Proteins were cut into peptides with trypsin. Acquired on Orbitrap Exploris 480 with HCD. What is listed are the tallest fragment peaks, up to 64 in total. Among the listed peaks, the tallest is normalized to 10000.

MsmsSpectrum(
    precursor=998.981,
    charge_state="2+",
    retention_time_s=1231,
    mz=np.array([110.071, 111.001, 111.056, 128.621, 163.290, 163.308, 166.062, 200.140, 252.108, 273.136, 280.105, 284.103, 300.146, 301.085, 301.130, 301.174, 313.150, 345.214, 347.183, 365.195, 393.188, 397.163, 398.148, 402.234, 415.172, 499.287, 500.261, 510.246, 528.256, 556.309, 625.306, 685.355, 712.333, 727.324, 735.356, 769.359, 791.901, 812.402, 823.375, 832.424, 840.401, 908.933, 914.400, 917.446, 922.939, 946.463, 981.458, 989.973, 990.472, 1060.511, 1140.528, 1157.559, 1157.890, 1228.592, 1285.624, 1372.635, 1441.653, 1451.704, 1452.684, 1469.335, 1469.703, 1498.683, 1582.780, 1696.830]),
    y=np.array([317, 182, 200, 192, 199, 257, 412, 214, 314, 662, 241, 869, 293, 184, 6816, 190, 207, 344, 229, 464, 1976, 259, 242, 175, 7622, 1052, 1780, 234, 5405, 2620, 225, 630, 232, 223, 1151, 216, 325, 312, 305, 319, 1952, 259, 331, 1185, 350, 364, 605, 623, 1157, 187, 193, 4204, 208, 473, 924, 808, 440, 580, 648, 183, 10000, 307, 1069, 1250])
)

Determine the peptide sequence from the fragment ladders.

The 2+ precursor ion, m/z 998.981, has neutral mass 1995.947 Da.

Beginning at water plus a proton (19.018), read the y ions from the C-terminus:
y? 345.214: +326.196 = a gap, not read here
y? 402.234: +57.020 = G
y? 499.287: +97.053 = P
y? 556.309: +57.022 = G
y? 685.355: +129.046 = E
y? 832.424: +147.069 = F
y? 946.463: +114.039 = N
y? 1060.511: +114.048 = N
y? 1157.559: +97.048 = P
y? 1228.592: +71.033 = A
y? 1285.624: +57.032 = G
y? 1469.703: +184.079 = possibly P + S (order not shown)
y? 1582.780: +113.077 = L/I
y? 1696.830: +114.050 = N
How far from the last y ion to MH+? 300.12 = possibly H + Y, or N + W (order not shown)

Reading the b ions from the N-terminus, with a proton (1.007) as the start:
b2 301.130: +300.123 = possibly H + Y, or N + W (order not shown)
b3 415.172: +114.042 = N
b4 528.256: +113.084 = L/I
b5 625.306: +97.050 = P
b6 712.333: +87.027 = S
b7 769.359: +57.026 = G
b8 840.401: +71.042 = A
b? 1441.653: +601.252 = a gap, not read here
b? 1498.683: +57.030 = G

What the steps support is [gap 300.123]NLPSGAPNNFEGPG[gap 326.196]; they leave the rest open. L stands for leucine or isoleucine, which have the same mass.

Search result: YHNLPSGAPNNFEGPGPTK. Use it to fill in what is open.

YH weighs 300.122, for the gap of 300.123.
PTK weighs 326.195, for the gap of 326.196.
The peptide's calculated mass is 1995.944 Da.

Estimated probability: 99%
Assignments: immonium H 110.07 | int HN 252.11 | a(2) 273.14 | b(2) 301.13 | int PSGA 313.15 | y(3) 345.21 | int HNL 365.20 | b(3)-H2O 397.16 | b(3)-NH3 398.15 | y(4) 402.23 | b(3) 415.17 | y(5) 499.29 | a(4) 500.26 | b(4)-H2O 510.25 | b(4) 528.26 | y(6) 556.31 | b(5) 625.31 | y(7) 685.36 | b(6) 712.33 | y(15)++ 735.36 | b(7) 769.36 | y(16)++ 791.90 | a(8) 812.40 | b(8)-NH3 823.38 | y(8) 832.42 | b(8) 840.40 | y(18)-NH3++ 908.93 | y(18)++ 917.45 | y(9) 946.46 | precursor-H2O++ 989.97 | precursor-NH3++ 990.47 | y(10) 1060.51 | y(11)-NH3 1140.53 | y(11) 1157.56 | y(12) 1228.59 | y(13) 1285.62 | y(14) 1372.64 | b(13) 1441.65 | y(15)-H2O 1451.70 | y(15)-NH3 1452.68 | y(15) 1469.70 | b(14) 1498.68 | y(16) 1582.78 | y(17) 1696.83